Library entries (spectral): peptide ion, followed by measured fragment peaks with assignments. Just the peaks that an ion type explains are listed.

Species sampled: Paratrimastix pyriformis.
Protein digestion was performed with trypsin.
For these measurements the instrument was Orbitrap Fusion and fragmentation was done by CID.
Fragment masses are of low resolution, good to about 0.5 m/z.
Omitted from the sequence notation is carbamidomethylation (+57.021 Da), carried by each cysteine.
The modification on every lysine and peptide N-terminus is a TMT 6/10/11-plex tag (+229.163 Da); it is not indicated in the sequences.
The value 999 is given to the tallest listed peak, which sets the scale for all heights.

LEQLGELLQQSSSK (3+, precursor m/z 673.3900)
376.31 563 y1
377.17 90 y1 M+1
444.31 71 a2
463.33 605 y2
506.90 434 b7++
550.28 498 y3
551.30 113 y3 M+1
563.27 511 b8++
627.50 171 b9++
637.28 445 y4
691.33 535 b10++
726.04 222 b11-H2O++
735.05 999 b11++
765.34 268 y5
769.31 259 b12-H2O++
813.11 603 b13-H2O++
822.05 112 b13++
893.54 151 y6
899.49 265 b6
1125.80 237 b8
1126.67 80 b8 M+1
1253.76 137 b9
Match probability: 99%

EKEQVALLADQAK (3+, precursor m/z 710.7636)
376.33 123 y1
377.30 26 y1 M+1
423.44 54 b3++
447.36 150 y2
448.28 32 y2 M+1
487.54 131 b4++
537.06 219 b5++
572.64 613 b6++
575.33 207 y3
576.34 63 y3 M+1
629.16 999 b7++
673.27 23 y4-NH3
685.74 749 b8++
690.33 234 y4
691.50 102 y4 M+1
721.29 181 b9++
761.41 269 y5
762.58 128 y5 M+1
778.77 511 b10++
874.48 122 y6
875.66 83 y6 M+1
878.43 208 b12++
1058.66 41 y8
1059.78 34 y8 M+1
1072.66 13 b5
Match probability: 99%